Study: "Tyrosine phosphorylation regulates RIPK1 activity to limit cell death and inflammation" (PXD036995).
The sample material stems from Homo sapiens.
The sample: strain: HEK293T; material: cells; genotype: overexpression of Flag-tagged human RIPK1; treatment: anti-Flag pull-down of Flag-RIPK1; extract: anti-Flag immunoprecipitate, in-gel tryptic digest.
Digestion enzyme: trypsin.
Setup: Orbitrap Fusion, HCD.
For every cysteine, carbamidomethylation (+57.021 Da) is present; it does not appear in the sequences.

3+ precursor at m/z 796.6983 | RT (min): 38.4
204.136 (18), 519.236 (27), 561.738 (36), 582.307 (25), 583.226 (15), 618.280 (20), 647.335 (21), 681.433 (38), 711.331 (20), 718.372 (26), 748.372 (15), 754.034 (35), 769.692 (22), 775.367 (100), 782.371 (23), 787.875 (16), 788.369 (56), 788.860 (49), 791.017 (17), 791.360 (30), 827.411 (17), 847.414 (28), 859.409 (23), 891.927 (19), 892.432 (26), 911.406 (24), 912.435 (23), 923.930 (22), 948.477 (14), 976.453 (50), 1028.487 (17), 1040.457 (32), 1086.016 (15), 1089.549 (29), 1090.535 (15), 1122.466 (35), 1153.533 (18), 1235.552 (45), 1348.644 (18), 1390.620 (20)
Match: GPNCIEHNEALLEEAKM[+15.9949]M[+15.9949]NR - 0.90
Modifications: oxidation on M17 and oxidation on M18
Formula: C96H158N30O35S3
Mass error: +2.6 ppm
Backbone bonds with an ion: 8 of 19
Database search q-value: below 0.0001
Measured neutral mass: 2387.073 Da
Residues whose order the peaks leave open: G1-I5, H7-A10, K16-R20
Ions assigned: y4-CH4SO 519.24, b10++ 561.74, b11++ 618.28, y5-CH4SO 647.34, y5 711.33, y6-CH4SO 718.37, parent-CH4SO+++ 775.37, y6 782.37, parent-NH3+++ 791.02, y14-CH4SO++ 827.41, y7-CH4SO 847.41, y14++ 859.41, y15-CH4SO++ 891.93, y15-CH4SO++ isotope 892.43, y7 911.41, y15++ 923.93, y8-CH4SO 976.45, y8 1040.46, b10 1122.47, y9 1153.53, b11 1235.55, b12 1348.64